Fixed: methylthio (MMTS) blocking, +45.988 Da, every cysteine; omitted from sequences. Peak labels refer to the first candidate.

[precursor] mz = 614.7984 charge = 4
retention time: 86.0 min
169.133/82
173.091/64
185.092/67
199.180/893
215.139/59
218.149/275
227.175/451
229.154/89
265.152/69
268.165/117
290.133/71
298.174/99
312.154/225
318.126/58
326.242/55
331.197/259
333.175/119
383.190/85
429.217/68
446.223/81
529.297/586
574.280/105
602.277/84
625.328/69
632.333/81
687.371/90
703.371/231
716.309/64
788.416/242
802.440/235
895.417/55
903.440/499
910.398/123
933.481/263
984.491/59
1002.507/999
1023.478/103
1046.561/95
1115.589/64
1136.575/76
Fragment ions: y2 218.149; y3 333.175; y5 529.297; y5++ 265.152; b2 173.091; b8 895.417; b3-H2O 268.165
Peptide candidates: {"ATLIHEDDFYKHDNEVPVDAK": "90%"}
Precursor mass error: -0.4 ppm | Share of listed intensity explained: 17% | Bond coverage: 5 of 20 | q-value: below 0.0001 | Source protein: Nicotinamide riboside kinase (NRK1, P53915) | Location: 33-53 | Species: Saccharomyces cerevisiae | Precursor neutral mass: 2455.164 Da

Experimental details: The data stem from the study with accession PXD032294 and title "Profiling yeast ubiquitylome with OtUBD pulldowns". The biological source of the sample is Saccharomyces cerevisiae. Recorded for this sample: material: whole cell lysate, affinity pulldown eluate; medium: YPD; time: mid-exponential phase. Cleavage enzyme: trypsin. Source instrument: Q Exactive.